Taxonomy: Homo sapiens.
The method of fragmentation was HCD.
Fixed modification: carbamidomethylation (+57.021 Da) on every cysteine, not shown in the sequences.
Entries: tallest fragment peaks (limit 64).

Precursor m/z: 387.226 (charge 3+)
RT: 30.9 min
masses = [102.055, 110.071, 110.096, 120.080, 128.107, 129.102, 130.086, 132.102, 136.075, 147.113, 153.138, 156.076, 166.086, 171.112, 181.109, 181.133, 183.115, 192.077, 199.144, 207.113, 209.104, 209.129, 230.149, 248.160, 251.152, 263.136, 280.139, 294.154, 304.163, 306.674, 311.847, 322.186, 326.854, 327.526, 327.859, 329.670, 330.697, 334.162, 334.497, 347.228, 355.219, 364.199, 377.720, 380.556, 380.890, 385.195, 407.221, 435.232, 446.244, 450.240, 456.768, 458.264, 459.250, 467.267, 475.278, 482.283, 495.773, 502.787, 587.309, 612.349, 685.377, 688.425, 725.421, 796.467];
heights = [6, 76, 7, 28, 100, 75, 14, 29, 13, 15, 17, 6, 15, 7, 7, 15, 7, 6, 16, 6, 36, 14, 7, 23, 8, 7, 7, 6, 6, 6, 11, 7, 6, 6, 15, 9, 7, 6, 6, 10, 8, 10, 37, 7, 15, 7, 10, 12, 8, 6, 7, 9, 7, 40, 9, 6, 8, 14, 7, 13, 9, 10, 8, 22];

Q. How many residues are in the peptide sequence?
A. The peptide is 10 residues long.

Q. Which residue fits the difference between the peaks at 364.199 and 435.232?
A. The spacing comes out at 71.033. That corresponds to alanine (A), residue mass 71.037.

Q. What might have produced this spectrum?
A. [Acetyl]-LAHAIHQVTK
Match probability: 99%

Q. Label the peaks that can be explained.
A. [(128.11, "a(1)"), (110.07, "immonium H"), (129.10, "y(1)-H2O"), (467.27, "y(8)++"), (209.10, "internal AH"), (248.16, "y(2)"), (796.47, "y(7)"), (199.14, "a(2)"), (147.11, "y(1)"), (130.09, "y(1)-NH3"), (209.13, "b(2)-H2O"), (502.79, "y(9)++"), (612.35, "y(5)"), (435.23, "b(4)"), (311.85, "y(8)+++"), (407.22, "b(7)++"), (347.23, "y(3)"), (364.20, "b(3)"), (458.26, "y(4)-NH3"), (685.38, "b(6)"), (251.15, "internal IH"), (725.42, "y(6)"), (322.19, "internal HAI"), (181.11, "internal AH-CO"), (280.14, "internal AHA"), (230.15, "y(2)-H2O"), (306.67, "y(5)++")]